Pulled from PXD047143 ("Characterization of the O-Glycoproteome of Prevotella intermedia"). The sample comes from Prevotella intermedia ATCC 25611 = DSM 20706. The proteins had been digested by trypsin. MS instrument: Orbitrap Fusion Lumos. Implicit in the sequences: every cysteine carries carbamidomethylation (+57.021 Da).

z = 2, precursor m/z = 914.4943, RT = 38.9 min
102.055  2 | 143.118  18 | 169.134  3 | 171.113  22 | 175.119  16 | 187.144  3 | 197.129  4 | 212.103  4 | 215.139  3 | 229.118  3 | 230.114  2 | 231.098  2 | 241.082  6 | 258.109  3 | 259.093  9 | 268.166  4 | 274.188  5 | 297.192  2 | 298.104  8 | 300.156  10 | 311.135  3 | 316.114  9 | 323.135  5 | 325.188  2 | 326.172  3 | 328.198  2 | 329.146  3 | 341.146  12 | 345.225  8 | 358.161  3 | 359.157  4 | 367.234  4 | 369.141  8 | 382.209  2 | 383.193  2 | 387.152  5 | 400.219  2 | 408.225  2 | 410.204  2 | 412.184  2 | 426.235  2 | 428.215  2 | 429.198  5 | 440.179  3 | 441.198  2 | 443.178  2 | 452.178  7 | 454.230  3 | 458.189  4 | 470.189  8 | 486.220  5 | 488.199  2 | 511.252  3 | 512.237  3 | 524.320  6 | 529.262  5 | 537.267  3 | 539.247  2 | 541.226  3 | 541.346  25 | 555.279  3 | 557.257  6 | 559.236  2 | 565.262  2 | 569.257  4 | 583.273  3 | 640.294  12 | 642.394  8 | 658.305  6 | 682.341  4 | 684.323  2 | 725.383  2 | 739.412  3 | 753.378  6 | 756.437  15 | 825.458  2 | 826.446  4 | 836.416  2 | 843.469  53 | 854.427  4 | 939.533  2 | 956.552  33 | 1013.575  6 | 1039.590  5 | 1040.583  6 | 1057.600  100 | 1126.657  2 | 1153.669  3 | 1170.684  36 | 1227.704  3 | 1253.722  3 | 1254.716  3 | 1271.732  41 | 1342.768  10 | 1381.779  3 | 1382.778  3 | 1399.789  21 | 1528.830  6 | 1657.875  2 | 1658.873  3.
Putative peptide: AVEEGATITLSNTPVAVR (confidence 99%)
Mods: none; Monoisotopic mass: 1826.9738 Da; Share of listed intensity explained: 82%; Bonds covered: 15 of 17; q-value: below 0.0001; Residues whose order the peaks leave open: A1-V2, P14-V15
Fragment annotation: y10 at 1057.600 | y8 at 843.469 | y12 at 1271.732 | y11 at 1170.684 | y9 at 956.552 | y5 at 541.346 | b2 at 171.113 | y14 at 1399.789 | a2 at 143.118 | y1 at 175.119 | y7 at 756.437 | b7-18 at 640.294 | b3 at 300.156 | y13 at 1342.768 | EE internal at 259.093 | EEG internal at 316.114 | y6 at 642.394 | EEG-18 internal at 298.104 | y3 at 345.225 | b6 at 557.257 | y10-17 at 1040.583 | y5-17 at 524.320 | b7 at 658.305 | EE-18 internal at 241.082 | y15 at 1528.830 | b8-18 at 753.378 | EEGA internal at 387.152 | b5 at 486.220 | y10-18 at 1039.590 | a6 at 529.262 | b4 at 429.198 | y2 at 274.188 | PVA internal at 268.166 | y8-17 at 826.446 | EGAT internal at 359.157 | PV internal at 197.129 | b9-18 at 854.427 | GAT-18 internal at 212.103 | PVAV internal at 367.234 | VE internal at 229.118 | y12-17 at 1254.716 | y14-18 13C at 1382.778 | EGA internal at 258.109 | y12-18 at 1253.722 | y11-17 at 1153.669 | TI internal at 215.139 | VEE internal at 358.161 | y14-18 at 1381.779 | y16 13C at 1658.873 | TI-28 internal at 187.144 | y7-17 at 739.412 | PV-28 internal at 169.134 | GAT internal at 230.114 | y16 at 1657.875 | y8-18 at 825.458 | b6-18 at 539.247 | y9-17 at 939.533 | E immonium at 102.055 | EE-28 internal at 231.098 | y3-17 at 328.198